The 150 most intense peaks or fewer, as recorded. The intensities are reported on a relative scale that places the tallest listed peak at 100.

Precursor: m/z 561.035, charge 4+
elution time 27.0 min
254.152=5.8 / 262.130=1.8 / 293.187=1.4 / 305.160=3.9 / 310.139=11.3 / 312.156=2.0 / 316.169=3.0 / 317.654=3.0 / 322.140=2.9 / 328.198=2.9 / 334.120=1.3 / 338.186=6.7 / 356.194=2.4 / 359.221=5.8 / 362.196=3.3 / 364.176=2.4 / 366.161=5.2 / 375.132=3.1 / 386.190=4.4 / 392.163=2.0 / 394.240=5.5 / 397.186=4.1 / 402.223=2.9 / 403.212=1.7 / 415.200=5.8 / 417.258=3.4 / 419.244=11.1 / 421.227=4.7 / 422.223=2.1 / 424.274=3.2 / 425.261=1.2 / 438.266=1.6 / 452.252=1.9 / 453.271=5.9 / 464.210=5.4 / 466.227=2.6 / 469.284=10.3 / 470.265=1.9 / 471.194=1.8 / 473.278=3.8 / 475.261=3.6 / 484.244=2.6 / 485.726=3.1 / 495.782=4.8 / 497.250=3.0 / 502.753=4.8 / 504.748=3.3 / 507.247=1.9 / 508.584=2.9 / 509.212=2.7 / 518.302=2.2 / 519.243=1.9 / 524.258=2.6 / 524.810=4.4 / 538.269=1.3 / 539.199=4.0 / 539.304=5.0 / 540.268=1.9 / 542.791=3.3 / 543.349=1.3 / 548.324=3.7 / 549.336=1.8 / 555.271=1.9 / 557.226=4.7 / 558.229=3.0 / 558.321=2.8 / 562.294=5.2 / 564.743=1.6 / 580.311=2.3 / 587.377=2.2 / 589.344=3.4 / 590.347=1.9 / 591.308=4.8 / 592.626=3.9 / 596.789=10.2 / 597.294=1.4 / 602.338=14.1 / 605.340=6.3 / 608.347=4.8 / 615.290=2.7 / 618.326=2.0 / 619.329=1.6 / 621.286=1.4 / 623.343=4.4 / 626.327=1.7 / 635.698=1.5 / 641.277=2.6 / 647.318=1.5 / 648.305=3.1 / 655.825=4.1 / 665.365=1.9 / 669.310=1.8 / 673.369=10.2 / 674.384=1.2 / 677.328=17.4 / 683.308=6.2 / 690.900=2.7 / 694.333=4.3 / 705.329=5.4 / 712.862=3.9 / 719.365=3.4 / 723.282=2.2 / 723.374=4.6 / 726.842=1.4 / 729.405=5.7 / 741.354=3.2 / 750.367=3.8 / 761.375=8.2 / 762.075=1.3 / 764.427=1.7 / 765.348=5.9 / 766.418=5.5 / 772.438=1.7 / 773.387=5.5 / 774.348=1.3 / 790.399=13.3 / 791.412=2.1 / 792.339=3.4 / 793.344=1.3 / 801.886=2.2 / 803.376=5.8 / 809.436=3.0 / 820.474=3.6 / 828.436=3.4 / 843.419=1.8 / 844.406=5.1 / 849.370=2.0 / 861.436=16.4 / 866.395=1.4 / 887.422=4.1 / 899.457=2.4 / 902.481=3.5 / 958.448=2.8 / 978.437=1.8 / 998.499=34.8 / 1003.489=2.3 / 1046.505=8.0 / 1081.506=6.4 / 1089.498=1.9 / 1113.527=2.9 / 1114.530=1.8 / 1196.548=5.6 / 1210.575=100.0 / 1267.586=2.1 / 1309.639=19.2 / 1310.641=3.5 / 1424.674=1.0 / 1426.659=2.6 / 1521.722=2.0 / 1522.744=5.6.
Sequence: [Carbamidomethyl]-QLGLPGPPDVPDHAAYHPFR, 75%; else another sequence or form, 25%
Labelled peaks:
* 305.160 = y2-NH3
* 310.139 = int(PPD)
* 312.156 = int(PDV)
* 328.198 = a3
* 338.186 = b3-H2O
* 356.194 = b3
* 419.244 = y3
* 452.252 = b4-NH3
* 469.284 = b4
* 540.268 = y14+++
* 548.324 = b5-H2O
* 596.789 = y10-H2O++
* 597.294 = y10-H2O++ iso1
* 605.340 = b6-H2O
* 621.286 = int(PPDVPD)
* 623.343 = b6
* 719.365 = y5
* 761.375 = y13++
* 773.387 = y6-NH3
* 790.399 = y6
* 843.419 = b16++
* 844.406 = y7-NH3
* 861.436 = y7
* 998.499 = y8
* 1113.527 = y9
* 1114.530 = y9 iso1
* 1210.575 = y10
* 1309.639 = y11
* 1310.641 = y11 iso1
* 1424.674 = y12
* 1521.722 = y13
* 1522.744 = b15

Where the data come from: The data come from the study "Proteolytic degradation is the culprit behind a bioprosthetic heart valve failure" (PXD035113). The sample was prepared from Homo sapiens. The protease here was trypsin. Instrument = maXis.